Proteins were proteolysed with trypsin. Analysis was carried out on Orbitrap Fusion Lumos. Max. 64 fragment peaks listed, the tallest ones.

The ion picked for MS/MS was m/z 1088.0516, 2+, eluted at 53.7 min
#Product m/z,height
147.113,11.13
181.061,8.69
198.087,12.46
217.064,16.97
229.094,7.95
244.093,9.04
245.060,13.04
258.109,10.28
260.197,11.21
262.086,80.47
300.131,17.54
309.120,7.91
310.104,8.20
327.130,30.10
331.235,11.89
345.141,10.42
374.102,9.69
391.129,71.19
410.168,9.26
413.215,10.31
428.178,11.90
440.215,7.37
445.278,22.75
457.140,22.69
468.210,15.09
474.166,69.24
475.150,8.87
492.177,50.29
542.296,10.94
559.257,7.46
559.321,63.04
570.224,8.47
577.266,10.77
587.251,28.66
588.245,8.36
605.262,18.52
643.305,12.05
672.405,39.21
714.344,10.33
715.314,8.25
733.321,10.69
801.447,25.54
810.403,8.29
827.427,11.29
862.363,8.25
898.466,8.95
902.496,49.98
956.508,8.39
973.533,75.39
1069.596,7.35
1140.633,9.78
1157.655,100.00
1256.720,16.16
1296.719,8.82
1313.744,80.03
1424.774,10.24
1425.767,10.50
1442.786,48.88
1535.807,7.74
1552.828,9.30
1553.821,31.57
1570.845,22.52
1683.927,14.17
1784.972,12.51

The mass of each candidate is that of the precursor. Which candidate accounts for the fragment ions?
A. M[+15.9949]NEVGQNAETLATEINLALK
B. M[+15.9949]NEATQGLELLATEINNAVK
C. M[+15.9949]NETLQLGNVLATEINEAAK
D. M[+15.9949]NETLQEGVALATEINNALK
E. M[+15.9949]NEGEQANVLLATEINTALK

D.

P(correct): 99%
Matched peaks: y1 147.113 | y2 260.197 | y3 331.235 | y4 445.278 | y5 559.321 | y6 672.405 | y7 801.447 | y8 902.496 | y9 973.533 | y11 1157.655 | y12 1256.720 | y13 1313.744 | y14 1442.786 | y15 1570.845 | y16 1683.927 | y17 1784.972 | b2 262.086 | b3 391.129 | b4 492.177 | b5 605.262 | b6 733.321 | b7 862.363 | y5-NH3 542.296 | y9-NH3 956.508 | y10-NH3 1069.596 | y11-NH3 1140.633 | y13-NH3 1296.719 | y14-H2O 1424.774 | y14-NH3 1425.767 | y15-H2O 1552.828 | y15-NH3 1553.821 | b2-CH4SO 198.087 | b2-NH3 245.060 | b3-CH4SO 327.130 | b3-NH3 374.102 | b4-CH4SO 428.178 | b4-H2O 474.166 | b4-NH3 475.150 | b5-H2O 587.251 | b6-H2O 715.314 | a5 577.266 | internal NN 229.094 | internal NE 244.093 | internal QE 258.109 | internal NNA 300.131 | internal NET 345.141 | internal INNA 413.215